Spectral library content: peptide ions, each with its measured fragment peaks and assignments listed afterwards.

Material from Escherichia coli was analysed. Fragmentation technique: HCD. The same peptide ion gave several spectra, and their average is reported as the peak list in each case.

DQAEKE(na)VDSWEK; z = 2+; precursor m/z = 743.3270
120.081=14
129.103=91 = y1-H2O
130.066=24
130.087=60 = y1-NH3
133.061=52
136.076=32
137.173=7
147.113=57 = y1
157.135=8
158.093=13
159.078=10
159.092=24 = imm. W
173.093=14
173.129=8
175.120=65
183.115=10
185.165=26
187.145=8
188.400=7
195.114=6
201.124=26
204.135=9
207.114=18
207.762=7
213.160=23
226.084=16 = b2-H2O
227.066=20 = b2-NH3
229.119=8
235.107=16
240.135=20
244.093=72 = b2
244.167=13
246.184=8
258.116=11
258.144=47 = y2-H2O
270.107=7
274.120=9
276.156=25 = y2
286.140=36
288.203=14
297.120=8 = b3-H2O
302.675=26
315.131=21 = b3
316.610=8
328.188=26
367.236=13
385.247=10
399.226=31
412.250=8
442.246=8
462.105=8
466.157=9
470.200=9
498.293=14
549.268=33 = y4
571.252=24
574.762=9
591.754=14
603.746=8
621.788=13 = y10(2+)
623.288=7
642.234=9
668.294=8
670.278=13 = b11(2+)
677.304=23 = y11-NH3(2+)
678.394=29
678.894=100
679.279=22
685.808=16 = y11(2+)
687.353=20
697.492=9
699.417=9
723.302=10 = b6
733.936=16
734.312=16 = prec-H2O(2+)
734.819=29 = prec-NH3(2+)
785.348=14
786.417=10
787.407=16
822.371=8 = b7
897.428=9
898.442=10
914.389=27 = y7
937.389=31 = b8
996.438=8 = a9
1024.432=26 = b9
1042.482=20 = y8
1043.472=20 = y8 iso1
1044.509=15
1096.451=10
1114.476=11
1171.520=14 = y9
1182.517=11 = a10
1183.506=11 = a10 iso1
1210.499=12 = b10
1242.568=27 = y10
1272.637=14
1339.535=21 = b11
ID confidence: confident